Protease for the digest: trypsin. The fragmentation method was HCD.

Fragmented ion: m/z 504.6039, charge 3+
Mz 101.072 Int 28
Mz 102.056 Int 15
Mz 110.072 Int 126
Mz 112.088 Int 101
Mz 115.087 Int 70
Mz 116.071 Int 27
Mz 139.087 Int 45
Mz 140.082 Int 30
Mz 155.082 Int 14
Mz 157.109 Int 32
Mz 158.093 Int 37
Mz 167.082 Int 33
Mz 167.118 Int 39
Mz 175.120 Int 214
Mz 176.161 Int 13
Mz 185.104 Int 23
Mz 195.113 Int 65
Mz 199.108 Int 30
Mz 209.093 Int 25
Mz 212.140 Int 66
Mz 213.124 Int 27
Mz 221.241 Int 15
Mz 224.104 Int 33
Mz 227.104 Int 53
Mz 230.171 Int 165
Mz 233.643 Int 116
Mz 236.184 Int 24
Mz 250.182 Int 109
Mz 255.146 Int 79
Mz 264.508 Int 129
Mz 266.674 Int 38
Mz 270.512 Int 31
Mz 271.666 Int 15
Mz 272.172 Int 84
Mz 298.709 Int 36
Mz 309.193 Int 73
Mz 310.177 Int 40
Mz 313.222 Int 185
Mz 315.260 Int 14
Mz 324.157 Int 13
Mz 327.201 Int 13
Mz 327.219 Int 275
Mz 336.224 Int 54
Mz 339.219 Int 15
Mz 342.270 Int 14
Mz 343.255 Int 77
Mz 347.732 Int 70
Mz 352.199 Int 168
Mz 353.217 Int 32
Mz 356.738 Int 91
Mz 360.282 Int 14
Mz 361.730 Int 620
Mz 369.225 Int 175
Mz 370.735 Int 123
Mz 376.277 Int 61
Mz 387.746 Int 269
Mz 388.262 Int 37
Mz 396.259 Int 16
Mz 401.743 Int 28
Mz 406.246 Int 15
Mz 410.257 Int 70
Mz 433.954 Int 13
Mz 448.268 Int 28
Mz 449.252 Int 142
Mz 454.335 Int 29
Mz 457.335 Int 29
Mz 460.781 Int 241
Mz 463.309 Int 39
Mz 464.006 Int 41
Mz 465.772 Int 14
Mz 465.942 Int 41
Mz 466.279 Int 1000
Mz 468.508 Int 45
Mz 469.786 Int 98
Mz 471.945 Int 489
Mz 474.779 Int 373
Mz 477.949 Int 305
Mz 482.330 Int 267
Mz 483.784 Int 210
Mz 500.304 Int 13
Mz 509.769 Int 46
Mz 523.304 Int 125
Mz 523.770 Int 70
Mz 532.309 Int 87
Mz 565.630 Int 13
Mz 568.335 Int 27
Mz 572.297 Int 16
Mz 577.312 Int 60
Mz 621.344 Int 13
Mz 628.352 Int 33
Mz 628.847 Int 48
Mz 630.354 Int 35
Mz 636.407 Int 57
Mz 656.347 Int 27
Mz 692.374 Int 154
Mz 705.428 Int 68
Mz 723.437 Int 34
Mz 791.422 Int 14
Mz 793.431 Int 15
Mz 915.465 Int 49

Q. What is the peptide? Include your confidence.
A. (tmt)-LRPGS(ph)PEPPPR (99%)

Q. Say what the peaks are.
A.
* 102.056 = E immonium
* 112.088 = R-NH3 immonium
* 155.082 = int PG
* 157.109 = y1-H2O+
* 158.093 = y1-NH3+
* 167.118 = int PP-CO
* 175.120 = y1+
* 195.113 = int PP
* 199.108 = int PE-CO
* 209.093 = int PE-H2O
* 227.104 = int PE
* 230.171 = tag ion
* 233.643 = y4++
* 250.182 = b2++
* 255.146 = y2-NH3+
* 272.172 = y2+
* 298.709 = b3++
* 315.260 = a1+
* 324.157 = int PEP
* 327.219 = b4++
* 343.255 = b1+
* 352.199 = y3-NH3+
* 361.730 = b5-H3PO4++
* 369.225 = y3+
* 410.257 = b6-H3PO4++
* 448.268 = y4-H2O+
* 449.252 = y4-NH3+
* 466.279 = y4+
* 471.945 = prec-H3PO4+++
* 474.779 = b7-H3PO4++
* 482.330 = b2-NH3+
* 523.304 = b8-H3PO4++
* 523.770 = b7++
* 572.297 = b8++
* 577.312 = y5-H2O+
* 636.407 = b4-NH3+
* 692.374 = y6+
* 915.465 = y9-H3PO4+

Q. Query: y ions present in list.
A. y1, y2, y3, y4 and y6.

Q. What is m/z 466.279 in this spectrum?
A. The peak at m/z 466.279 comes from y4+, that is, the last 4 residues (PPPR), charge 1+.